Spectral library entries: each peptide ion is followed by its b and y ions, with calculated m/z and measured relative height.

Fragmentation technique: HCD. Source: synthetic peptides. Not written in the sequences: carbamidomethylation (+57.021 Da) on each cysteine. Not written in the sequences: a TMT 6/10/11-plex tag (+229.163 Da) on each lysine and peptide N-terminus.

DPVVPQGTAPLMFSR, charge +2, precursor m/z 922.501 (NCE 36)
175.12[50] "y1"
262.15[10] "y2"
345.20[610] "b1"
409.22[20] "y3"
442.25[100] "b2"
540.26[10] "y4"
541.32[450] "b3"
602.81[30] "y11++"
640.39[470] "b4"
750.40[110] "y6"
821.43[50] "y7"
865.50[20] "b6"
979.50[100] "y9"
1023.57[20] "b8"
1094.60[50] "b9"
1107.56[40] "y10"
1204.61[1000] "y11"
1303.68[140] "y12"
1402.75[30] "y13"
1499.80[600] "y14"

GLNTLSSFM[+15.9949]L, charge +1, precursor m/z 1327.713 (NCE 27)
279.14[40] "y2"
287.19[50] "b1"
400.28[160] "b2"
514.32[220] "b3"
600.27[60] "y5"
615.37[420] "b4"
728.45[1000] "b5"
815.48[770] "b6"
902.51[570] "b7"
1041.53[30] "y9"
1049.58[770] "b8"
1196.62[430] "b9"

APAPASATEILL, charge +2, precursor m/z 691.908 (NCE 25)
245.19[500] "y2"
301.21[111] "b1"
358.27[56] "y3"
469.30[500] "b3"
637.39[389] "b5"
724.42[167] "b6"
795.46[444] "b7"
896.50[111] "b8"
1025.55[1000] "b9"
1138.63[389] "b10"

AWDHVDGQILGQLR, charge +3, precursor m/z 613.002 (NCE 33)
175.12[90] "y1"
288.20[30] "y2"
301.21[30] "b1"
370.19[1000] "b4++"
416.26[20] "y3"
419.72[140] "b5++"
473.28[260] "y4"
477.24[410] "b6++"
487.29[30] "b2"
505.75[160] "b7++"
569.78[390] "b8++"
586.37[410] "y5"
602.31[680] "b3"
618.35[30] "y11++"
626.32[80] "b9++"
682.86[20] "b10++"
699.45[190] "y6"
711.37[40] "b11++"
739.37[250] "b4"
775.40[10] "b12++"
827.51[40] "y7"
838.44[10] "b5"
884.53[230] "y8"
999.56[400] "y9"
1098.63[70] "y10"

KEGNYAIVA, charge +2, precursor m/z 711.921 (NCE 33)
189.12[50] "y2"
444.27[40] "b4++"
525.80[200] "b5++"
561.32[1000] "b6++"
617.86[850] "b7++"
667.40[280] "b8++"
1121.64[30] "b6"
1234.72[10] "b7"